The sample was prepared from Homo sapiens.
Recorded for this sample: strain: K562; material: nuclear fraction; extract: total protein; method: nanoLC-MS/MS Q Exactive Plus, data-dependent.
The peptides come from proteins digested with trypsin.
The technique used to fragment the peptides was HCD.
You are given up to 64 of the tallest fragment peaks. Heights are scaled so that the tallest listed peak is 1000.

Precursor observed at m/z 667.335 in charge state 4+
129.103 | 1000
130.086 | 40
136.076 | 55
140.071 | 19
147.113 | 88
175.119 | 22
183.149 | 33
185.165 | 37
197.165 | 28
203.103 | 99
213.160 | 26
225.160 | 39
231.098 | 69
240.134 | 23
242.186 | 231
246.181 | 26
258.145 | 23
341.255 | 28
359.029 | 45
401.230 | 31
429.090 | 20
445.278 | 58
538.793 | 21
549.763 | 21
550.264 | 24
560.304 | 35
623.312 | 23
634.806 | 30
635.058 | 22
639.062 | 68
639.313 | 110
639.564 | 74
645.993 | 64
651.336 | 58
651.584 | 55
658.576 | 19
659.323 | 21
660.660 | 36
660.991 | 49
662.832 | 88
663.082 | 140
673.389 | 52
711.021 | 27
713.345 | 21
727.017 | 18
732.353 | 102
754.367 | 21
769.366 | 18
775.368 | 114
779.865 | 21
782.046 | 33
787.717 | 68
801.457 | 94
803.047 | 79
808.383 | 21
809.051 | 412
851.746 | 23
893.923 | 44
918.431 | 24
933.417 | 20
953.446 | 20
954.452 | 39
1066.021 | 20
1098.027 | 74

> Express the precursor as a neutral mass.
2665.311 Da, i.e. (m/z − 1.00728) × 4.

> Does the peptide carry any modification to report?
Yes, carbamidomethylation on C9 and oxidation on M15.

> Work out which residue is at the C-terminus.
Lysine, i.e. K.

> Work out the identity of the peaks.
147.113 -> y1 +K, 246.181 -> y2 +V, 445.278 -> y4 +AQ, 560.304 -> y5 +D, 673.389 -> y6 +L, 538.793 -> y9^2 +M(ox)QK, 645.993 -> y16^3, 713.345 -> y18^3 +SD, 1098.027 -> y19^2 +G, 732.353 -> y19^3, 775.368 -> y20^3 +E, 809.051 -> y21^3 +T, 851.746 -> y22^3 +K, 639.062 -> y22^4, 242.186 -> b2 +LK, 933.417 -> b16^2, 129.103 -> y1-H2O, 130.086 -> y1-NH3, 1066.021 -> y19-CH4SO^2, 225.160 -> b2-NH3, 651.336 -> prec-CH4SO^4, 662.832 -> prec-H2O^4, 663.082 -> prec-NH3^4, 639.313 -> y22^4+i, 639.564 -> y22^4+2i, 651.584 -> prec-CH4SO^4+i

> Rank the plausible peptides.
1) LKTEGSDLC(cam)DRVSEM(ox)QKLDAQVK (confidence 0.99)